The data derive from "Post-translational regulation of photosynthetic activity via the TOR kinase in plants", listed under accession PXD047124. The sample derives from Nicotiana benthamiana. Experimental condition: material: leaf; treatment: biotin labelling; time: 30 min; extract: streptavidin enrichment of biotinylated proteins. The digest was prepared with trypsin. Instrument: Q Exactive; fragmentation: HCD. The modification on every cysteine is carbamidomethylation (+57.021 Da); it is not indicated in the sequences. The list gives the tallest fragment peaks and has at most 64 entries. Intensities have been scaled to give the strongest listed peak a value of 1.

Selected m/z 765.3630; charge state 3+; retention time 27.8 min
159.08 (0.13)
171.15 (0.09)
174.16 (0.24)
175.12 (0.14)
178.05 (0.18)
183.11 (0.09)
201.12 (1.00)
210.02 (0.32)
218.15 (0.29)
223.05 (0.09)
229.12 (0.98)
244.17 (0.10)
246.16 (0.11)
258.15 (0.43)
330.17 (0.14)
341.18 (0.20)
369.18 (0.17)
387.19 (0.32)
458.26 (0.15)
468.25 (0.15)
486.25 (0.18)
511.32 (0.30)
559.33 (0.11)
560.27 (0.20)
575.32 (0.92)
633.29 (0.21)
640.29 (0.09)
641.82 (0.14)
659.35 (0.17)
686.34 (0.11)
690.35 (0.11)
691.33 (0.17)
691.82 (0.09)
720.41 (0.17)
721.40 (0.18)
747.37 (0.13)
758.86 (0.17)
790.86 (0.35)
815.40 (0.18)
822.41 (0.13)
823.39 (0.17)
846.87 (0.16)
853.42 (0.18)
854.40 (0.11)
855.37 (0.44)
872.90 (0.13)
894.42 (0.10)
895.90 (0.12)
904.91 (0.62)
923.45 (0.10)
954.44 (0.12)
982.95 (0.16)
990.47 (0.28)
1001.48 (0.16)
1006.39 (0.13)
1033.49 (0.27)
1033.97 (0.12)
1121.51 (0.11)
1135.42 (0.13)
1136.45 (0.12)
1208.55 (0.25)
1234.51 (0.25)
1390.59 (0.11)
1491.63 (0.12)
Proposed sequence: VETGVVEGDTVSMHYDPM[Oxidation]IAK
Chance of being right: 0.99
Also possible: none close
Modifications: oxidation on M18; Formula: C98H156N24O35S2; Monoisotopic mass: 2293.0606 Da; Precursor mass error: +2.8 ppm; Backbone bonds with an ion: 13 of 20; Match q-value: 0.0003; Measured neutral mass: 2293.067 Da; Order not fixed by the main ion series: V1-E2, G8-V11, P17-I19, A20-K21
Annotated peaks:
mz,ion
159.08,int TG
201.12,a2
218.15,y2
229.12,b2
258.15,int TGV
330.17,b3
369.18,b4-H2O
387.19,b4
458.26,a5
468.25,b5-H2O
486.25,b5
511.32,y5-CH4SO
575.32,y5
690.35,y6
790.86,y14++
846.87,y15-NH3++
853.42,y7
855.37,y15++
895.90,y16-H2O++
904.91,y16++
954.44,y17++
982.95,y18++
990.47,y8
1001.48,y19-CH4SO++
1033.49,y19++
1121.51,y9
1208.55,y10